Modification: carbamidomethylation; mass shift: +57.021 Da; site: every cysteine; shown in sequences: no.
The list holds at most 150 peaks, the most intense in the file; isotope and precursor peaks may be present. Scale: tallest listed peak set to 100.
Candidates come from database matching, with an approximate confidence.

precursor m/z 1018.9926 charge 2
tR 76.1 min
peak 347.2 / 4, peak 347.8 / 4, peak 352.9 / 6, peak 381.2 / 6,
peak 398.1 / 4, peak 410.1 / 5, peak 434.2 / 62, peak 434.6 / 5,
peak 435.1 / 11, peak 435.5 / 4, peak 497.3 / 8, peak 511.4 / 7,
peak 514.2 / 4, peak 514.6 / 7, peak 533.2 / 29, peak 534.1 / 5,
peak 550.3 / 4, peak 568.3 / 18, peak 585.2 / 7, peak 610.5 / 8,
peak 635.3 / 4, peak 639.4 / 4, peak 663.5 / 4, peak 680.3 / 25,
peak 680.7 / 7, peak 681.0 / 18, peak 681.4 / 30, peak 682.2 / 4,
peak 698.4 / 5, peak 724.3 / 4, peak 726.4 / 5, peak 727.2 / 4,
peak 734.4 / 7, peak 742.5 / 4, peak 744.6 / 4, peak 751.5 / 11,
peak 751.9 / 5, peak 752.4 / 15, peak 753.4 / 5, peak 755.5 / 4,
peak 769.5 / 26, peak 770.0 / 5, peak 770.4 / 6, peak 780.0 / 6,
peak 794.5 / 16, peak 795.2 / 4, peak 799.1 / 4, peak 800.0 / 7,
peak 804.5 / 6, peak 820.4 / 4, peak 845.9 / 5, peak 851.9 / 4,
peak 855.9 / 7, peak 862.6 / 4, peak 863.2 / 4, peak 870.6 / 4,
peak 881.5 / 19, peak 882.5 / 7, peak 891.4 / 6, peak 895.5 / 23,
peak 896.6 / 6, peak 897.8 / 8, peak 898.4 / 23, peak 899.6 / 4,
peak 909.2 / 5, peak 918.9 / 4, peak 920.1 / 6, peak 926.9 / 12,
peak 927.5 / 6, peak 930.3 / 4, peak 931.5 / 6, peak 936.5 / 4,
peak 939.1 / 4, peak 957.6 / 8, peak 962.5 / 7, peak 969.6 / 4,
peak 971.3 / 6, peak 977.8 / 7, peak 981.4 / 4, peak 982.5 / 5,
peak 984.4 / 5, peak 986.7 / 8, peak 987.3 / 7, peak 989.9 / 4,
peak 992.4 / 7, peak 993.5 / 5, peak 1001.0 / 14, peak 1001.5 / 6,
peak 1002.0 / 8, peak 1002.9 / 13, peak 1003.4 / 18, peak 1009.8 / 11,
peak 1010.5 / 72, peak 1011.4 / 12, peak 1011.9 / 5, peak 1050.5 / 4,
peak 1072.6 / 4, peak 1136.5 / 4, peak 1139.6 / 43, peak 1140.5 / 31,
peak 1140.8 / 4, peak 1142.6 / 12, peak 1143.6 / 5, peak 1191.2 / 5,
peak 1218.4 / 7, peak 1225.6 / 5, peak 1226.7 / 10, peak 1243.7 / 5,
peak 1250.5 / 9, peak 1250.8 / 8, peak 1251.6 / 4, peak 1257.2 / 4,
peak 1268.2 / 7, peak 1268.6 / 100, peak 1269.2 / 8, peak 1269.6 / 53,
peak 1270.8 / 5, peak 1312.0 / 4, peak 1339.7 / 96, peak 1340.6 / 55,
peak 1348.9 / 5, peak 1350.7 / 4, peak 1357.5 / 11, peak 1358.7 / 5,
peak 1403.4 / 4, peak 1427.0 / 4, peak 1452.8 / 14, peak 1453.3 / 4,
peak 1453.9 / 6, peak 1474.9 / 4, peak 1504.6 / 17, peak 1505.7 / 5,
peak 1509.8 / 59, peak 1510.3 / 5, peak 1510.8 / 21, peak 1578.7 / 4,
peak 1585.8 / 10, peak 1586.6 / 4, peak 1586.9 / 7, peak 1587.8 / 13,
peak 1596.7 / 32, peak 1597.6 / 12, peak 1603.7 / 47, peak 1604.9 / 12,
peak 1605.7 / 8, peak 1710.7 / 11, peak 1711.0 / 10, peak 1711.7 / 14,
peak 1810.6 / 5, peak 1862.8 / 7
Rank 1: IAAANSGLAEEDTNFVSTAR [high]
Modified residues: none; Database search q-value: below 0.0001; Organism: Prymnesium parvum; Order taken from the database: I1-A2, E11-D12, T18-A19
Peak assignments:
  347.2 y3
  434.2 y4
  533.2 y5
  794.5 y7
  895.5 y8
  1139.6 y10
  1268.6 y11
  1339.7 y12
  1452.8 y13
  1509.8 y14
  1596.7 y15
  1710.7 y16
  926.9 y18^2
  585.2 b7
  698.4 b8
  769.5 b9
  898.4 b10
  1142.6 b12
  1243.7 b13
  1357.5 b14
  1504.6 b15
  1603.7 b16
  1862.8 b19
  1250.5 y11-H2O
  1578.7 y15-H2O
  568.3 b7-NH3
  681.4 b8-NH3
  751.5 b9-H2O
  752.4 b9-NH3
  881.5 b10-NH3
  1225.6 b13-H2O
  1226.7 b13-NH3
  1585.8 b16-H2O
  680.3 y6 or b8-H2O
  1009.8 parent-H2O^2
  534.1 y5 isotope
  753.4 b9-NH3 isotope
  882.5 b10-NH3 isotope
  896.6 y8 isotope
  1140.5 y10 isotope
  1143.6 b12 isotope
  1340.6 y12 isotope
  1358.7 b14 isotope
  1505.7 b15 isotope
  1597.6 y15 isotope
  1604.9 b16 isotope

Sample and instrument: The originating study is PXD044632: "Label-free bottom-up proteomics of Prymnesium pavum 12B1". The sample under study is from Prymnesium parvum. Conditions of this sample: strain: 12B1; material: lyophilized cell pellet; extract: tryptic peptides (urea/SDS lysate). Protease: trypsin. Acquisition: CID on Orbitrap Fusion. Fragment masses are of low resolution, good to about 0.5 m/z.